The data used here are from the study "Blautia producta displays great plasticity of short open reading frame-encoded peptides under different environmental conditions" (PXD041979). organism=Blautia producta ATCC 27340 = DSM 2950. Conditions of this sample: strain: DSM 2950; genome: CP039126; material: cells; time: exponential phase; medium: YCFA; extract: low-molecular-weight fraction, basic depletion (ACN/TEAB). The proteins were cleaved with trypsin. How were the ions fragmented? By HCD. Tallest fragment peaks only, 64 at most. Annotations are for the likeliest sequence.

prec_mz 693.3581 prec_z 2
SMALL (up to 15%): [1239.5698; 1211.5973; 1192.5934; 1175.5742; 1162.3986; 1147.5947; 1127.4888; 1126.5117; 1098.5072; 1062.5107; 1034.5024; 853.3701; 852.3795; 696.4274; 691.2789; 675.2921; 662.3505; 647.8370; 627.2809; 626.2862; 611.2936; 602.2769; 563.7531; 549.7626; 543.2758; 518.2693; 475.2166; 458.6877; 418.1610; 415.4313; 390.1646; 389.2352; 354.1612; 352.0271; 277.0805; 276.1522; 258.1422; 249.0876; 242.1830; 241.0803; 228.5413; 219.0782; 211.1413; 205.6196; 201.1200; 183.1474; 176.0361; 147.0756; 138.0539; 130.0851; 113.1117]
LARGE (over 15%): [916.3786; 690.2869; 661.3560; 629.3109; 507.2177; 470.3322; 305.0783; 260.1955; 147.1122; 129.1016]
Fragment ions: 147.1122 (y(1) +K), 260.1955 (y(2) +L), 470.3322 (y(4) +PI), 696.4274 (y(6) +PE), 219.0782 (b(2) +AM[Oxidation]), 690.2869 (b(6)), 916.3786 (b(8) +PE), 458.6877 (b(8)++), 507.2177 (b(9)++ +P), 1126.5117 (b(10) +I), 563.7531 (b(10)++), 129.1016 (y(1)-H2O), 130.0851 (y(1)-NH3), 242.1830 (y(2)-H2O), 626.2862 (b(6)-CH4SO), 852.3795 (b(8)-CH4SO), 1062.5107 (b(10)-CH4SO), 611.2936 (b(11)-H2O++), 661.3560 (precursor-CH4SO++)
Proposed peptide: AM[Oxidation]AERDPEPILK
Confidence in the match: 99%
Runners-up: none
Modifications: oxidation on M2
Theoretical neutral mass: 1384.7021 Da
Precursor mass error: -0.3 ppm
Bond coverage: 6 of 11
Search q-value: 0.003
Species: Blautia producta